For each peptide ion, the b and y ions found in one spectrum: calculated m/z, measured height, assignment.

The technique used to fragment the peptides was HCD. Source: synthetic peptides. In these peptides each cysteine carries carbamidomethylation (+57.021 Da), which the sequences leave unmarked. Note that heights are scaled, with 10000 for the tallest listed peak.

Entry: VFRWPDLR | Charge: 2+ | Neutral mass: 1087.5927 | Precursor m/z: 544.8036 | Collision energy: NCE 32
175.119[1100] y1+ | 247.144[100] b2+ | 288.203[10000] y2+ | 403.245[700] b3+ | 500.283[300] y4+ |
589.325[200] b4+ | 686.362[400] y5+ | 801.404[7100] b6+ | 914.488[200] b7+
//

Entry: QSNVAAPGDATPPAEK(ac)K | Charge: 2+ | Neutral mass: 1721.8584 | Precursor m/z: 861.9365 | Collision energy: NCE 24
147.113[100] y1+ | 216.098[300] b2+ | 317.218[300] y2+ | 330.141[600] b3+ | 429.209[1200] b4+ |
500.246[1000] b5+ | 571.283[3000] b6+ | 576.798[700] y11++ | 612.317[200] y12++ | 711.404[3301] y6+ |
812.451[400] y7+ | 883.488[400] y8+ | 1012.469[900] b11+ | 1055.537[300] y10+ | 1152.589[10000] y11+ |
1223.627[2700] y12+ | 1294.664[2100] y13+ | 1393.732[100] y14+
//

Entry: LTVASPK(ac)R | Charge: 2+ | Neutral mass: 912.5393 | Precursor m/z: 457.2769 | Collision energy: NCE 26
175.119[400] y1+ | 215.139[3799] b2+ | 265.158[500] y4++ | 314.207[500] b3+ | 350.211[700] y6++ |
385.245[300] b4+ | 400.735[100] y7++ | 442.277[2600] y3+ | 529.309[5400] y4+ | 600.346[10000] y5+ |
699.415[9600] y6+ | 800.462[2200] y7+
//

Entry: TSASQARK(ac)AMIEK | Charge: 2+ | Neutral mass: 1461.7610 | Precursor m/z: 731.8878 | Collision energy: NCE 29
147.113[5601] y1+ | 276.155[6699] y2+ | 389.239[2500] y3+ | 436.733[900] b8++ | 472.251[6899] b9++ |
520.280[800] y4+ | 537.772[3000] b10++ | 558.813[700] y9++ | 594.314[900] b11++ | 602.329[1200] y10++ |
637.848[3000] y11++ | 681.364[800] y12++ | 702.353[800] b7+ | 943.496[4299] b9+ | 988.561[1100] y8+ |
1074.536[8599] b10+ | 1116.619[800] y9+ | 1187.620[10000] b11+ | 1316.663[7700] b12+
//

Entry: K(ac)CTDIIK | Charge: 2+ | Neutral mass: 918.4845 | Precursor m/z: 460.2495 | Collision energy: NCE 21
147.113[8398] y1+ | 260.197[5098] y2+ | 331.143[4700] b2+ | 373.281[2400] y3+ | 488.308[800] y4+ |
547.218[3101] b4+ | 589.356[10000] y5+ | 660.302[6099] b5+ | 749.386[4600] y6+ | 773.386[3999] b6+
//

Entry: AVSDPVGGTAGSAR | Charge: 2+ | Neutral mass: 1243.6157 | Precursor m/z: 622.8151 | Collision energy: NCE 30
171.113[4600] b2+ | 246.156[100] y2+ | 258.145[800] b3+ | 373.172[1700] b4+ | 436.733[10000] y10++ |
461.247[900] y5+ | 470.225[600] b5+ | 494.246[1100] y11++ | 537.762[400] y12++ | 562.294[600] y6+ |
569.293[600] b6+ | 587.297[200] y13++ | 619.316[1700] y7+ | 626.314[300] b7+ | 676.337[7002] y8+ |
683.336[100] b8+ | 775.406[1801] y9+ | 784.384[100] b9+ | 855.421[100] b10+ | 872.458[9399] y10+ |
987.485[1100] y11+ | 1074.517[3701] y12+
//

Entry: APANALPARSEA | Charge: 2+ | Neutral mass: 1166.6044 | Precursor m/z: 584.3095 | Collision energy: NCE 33
169.097[2900] b2+ | 240.134[1000] b3+ | 315.664[200] y6++ | 354.177[2500] b4+ | 425.214[900] b5+ |
462.231[200] y4+ | 533.268[200] y5+ | 538.298[400] b6+ | 539.786[300] b11++ | 548.791[1500] y11++ |
630.321[10000] y6+ | 743.405[3101] y7+ | 814.442[2200] y8+ | 928.485[3000] y9+ | 999.522[3101] y10+ |
1096.575[200] y11+
//

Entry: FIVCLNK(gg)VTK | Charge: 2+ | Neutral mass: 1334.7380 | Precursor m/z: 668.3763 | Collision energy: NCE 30
147.113[1100] y1+ | 248.160[1200] y2+ | 261.160[6602] b2+ | 347.229[600] y3+ | 360.228[1000] b3+ |
488.766[1899] y7++ | 520.259[300] b4+ | 538.300[3401] y8++ | 589.367[600] y4+ | 594.842[300] y9++ |
703.410[2400] y5+ | 816.494[3701] y6+ | 976.524[8101] y7+ | 989.524[300] b7+ | 1075.593[10000] y8+ |
1088.592[300] b8+ | 1188.677[400] y9+
//

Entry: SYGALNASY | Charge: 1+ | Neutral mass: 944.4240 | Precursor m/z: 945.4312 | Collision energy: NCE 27
182.081[300] y1+ | 251.103[800] b2+ | 269.113[1700] y2+ | 308.124[2900] b3+ | 340.150[700] y3+ |
379.161[5801] b4+ | 454.193[2400] y4+ | 492.245[3701] b5+ | 567.277[2100] y5+ | 606.288[2600] b6+ |
638.314[400] y6+ | 677.325[10000] b7+ | 695.336[1700] y7+ | 764.357[2900] b8+ | 858.399[200] y8+
//

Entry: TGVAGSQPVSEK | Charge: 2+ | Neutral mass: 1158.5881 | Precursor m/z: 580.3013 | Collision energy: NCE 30
147.113[400] y1+ | 159.076[2400] b2+ | 258.145[5200] b3+ | 276.155[100] y2+ | 329.182[1200] b4+ |
363.187[1500] y3+ | 386.203[200] b5+ | 451.733[500] y9++ | 501.267[400] y10++ | 559.309[4399] y5+ |
601.294[200] b7+ | 687.367[400] y6+ | 774.399[1500] y7+ | 831.421[7598] y8+ | 884.447[500] b10+ |
902.458[10000] y9+ | 1001.526[700] y10+ | 1058.548[300] y11+
//